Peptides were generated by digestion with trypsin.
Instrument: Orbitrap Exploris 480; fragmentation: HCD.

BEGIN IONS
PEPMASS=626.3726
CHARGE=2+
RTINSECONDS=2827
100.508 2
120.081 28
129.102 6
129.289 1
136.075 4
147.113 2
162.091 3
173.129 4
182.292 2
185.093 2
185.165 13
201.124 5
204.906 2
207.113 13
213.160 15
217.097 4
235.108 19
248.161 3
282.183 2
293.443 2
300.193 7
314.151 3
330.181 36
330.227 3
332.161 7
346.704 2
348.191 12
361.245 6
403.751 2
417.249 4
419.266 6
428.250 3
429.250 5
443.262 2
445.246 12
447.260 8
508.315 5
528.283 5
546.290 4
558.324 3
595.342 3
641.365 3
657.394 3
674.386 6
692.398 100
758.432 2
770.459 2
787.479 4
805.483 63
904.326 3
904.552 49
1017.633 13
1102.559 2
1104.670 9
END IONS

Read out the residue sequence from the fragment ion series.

Precursor at m/z 626.3726 and 2+, hence neutral mass 1250.731 Da.

For the y series, read from the C-terminus and start from water plus a proton (19.018):
y1 147.113: +128.095 = K
y2 248.161: +101.048 = T
y3 361.245: +113.084 = L/I
y4 508.315: +147.070 = F
y5 595.342: +87.027 = S
y6 692.398: +97.056 = P
y7 805.483: +113.085 = L/I
y8 904.552: +99.069 = V
y9 1017.633: +113.081 = L/I
y10 1104.670: +87.037 = S
Difference between MH+ and the last y ion: 147.07 = F

Reading the b ions from the N-terminus, with a proton (1.007) as the start:
b2 235.108: +234.101 = possibly A + Y, or F + S, or H + P
b3 348.191: +113.083 = L/I
b4 447.260: +99.069 = V
b6 657.394: +210.134 = possibly L/I + P

Record: peptide FSIVLPSFLTK, matched; mass 1250.727 Da, calculated. The masses do not tell L from I, so that choice is not read from the ladders.

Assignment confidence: confident
Peak annotations:
120.081	immonium F
129.102	y1-H2O
147.113	y1
173.129	int. SI-CO
185.093	int. PS
185.165	int. IV-CO
201.124	int. SI
207.113	a2
213.160	int. IV
217.097	b2-H2O
235.108	b2
248.161	y2
282.183	int. SIV-H2O
300.193	int. SIV
314.151	int. PSF-H2O
330.181	b3-H2O
332.161	int. PSF
346.704	y6 2+
348.191	b3
361.245	y3
419.266	a4
429.250	b4-H2O
445.246	int. LPSF
447.260	b4
508.315	y4
546.290	int. PSFLT
595.342	y5
657.394	b6
674.386	y6-H2O
692.398	y6
787.479	y7-H2O
805.483	y7
904.552	y8
1017.633	y9
1104.670	y10